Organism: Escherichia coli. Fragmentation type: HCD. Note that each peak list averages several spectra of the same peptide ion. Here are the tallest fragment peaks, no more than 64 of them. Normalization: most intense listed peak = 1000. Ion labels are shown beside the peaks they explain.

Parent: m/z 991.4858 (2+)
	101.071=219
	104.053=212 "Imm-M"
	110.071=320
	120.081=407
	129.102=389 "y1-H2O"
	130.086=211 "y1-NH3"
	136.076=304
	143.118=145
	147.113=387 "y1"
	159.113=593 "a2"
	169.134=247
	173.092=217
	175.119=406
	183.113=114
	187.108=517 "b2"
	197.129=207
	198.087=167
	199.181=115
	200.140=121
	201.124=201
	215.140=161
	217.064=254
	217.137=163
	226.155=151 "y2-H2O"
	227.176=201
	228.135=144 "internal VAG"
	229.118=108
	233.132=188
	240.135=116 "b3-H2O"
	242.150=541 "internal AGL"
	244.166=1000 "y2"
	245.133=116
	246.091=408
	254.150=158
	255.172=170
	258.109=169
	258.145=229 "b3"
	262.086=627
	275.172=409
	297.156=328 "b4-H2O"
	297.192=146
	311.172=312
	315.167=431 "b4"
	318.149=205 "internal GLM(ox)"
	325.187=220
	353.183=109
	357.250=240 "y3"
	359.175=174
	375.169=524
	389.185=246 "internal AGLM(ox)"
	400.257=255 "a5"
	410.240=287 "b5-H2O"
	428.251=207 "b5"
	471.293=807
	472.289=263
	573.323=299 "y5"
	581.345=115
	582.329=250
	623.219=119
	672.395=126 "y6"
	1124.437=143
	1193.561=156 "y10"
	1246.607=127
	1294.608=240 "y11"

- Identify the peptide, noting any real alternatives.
  SVAGLM(ox)ITTEC(cam)MVTDLPK (almost certain)

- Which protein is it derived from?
  Chaperonin GroEL (groEL, P0A6F5), residues 509 to 526.

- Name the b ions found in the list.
  b2, b3, b4 and b5.

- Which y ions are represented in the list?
  y1, y2, y3, y5, y6, y10 and y11.

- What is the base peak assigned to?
  Ion: y2. m/z: 244.166. Corresponds to the last 2 residues (PK), charge 1+.